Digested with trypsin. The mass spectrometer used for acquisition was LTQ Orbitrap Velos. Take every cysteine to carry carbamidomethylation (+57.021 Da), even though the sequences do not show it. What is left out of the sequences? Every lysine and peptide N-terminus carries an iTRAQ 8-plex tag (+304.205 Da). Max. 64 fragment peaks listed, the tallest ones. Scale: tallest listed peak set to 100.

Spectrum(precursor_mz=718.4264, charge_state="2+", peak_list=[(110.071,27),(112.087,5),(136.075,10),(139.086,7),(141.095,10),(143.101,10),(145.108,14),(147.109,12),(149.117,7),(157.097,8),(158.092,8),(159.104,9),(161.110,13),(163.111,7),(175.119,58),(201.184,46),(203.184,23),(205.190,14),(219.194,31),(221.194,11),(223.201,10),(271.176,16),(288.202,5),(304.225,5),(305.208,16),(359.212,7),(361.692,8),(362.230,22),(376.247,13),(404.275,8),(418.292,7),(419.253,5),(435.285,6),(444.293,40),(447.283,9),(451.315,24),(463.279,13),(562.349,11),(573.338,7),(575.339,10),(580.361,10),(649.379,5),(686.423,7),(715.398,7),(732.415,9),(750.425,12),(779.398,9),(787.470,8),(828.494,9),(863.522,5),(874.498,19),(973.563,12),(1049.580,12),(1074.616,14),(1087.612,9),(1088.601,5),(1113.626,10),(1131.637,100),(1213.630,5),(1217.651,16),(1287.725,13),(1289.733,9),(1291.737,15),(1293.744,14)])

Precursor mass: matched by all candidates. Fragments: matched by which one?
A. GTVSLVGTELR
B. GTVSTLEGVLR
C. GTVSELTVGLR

Option B: GTVSTLEGVLR. b and y ions with a match: 10 for A, 16 for B and 11 for C.

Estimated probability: 0.99
What each peak is: 112.087 [immonium R-NH3], 158.092 [y1-NH3], 175.119 [y1], 271.176 [y2-NH3], 288.202 [y2], 362.230 [b1], 435.285 [a2], 444.293 [y4], 463.279 [b2], 562.349 [b3], 573.338 [y5], 649.379 [b4], 686.423 [y6], 732.415 [b5-H2O], 750.425 [b5], 787.470 [y7], 863.522 [b6], 874.498 [y8], 973.563 [y9], 1049.580 [b8], 1074.616 [y10]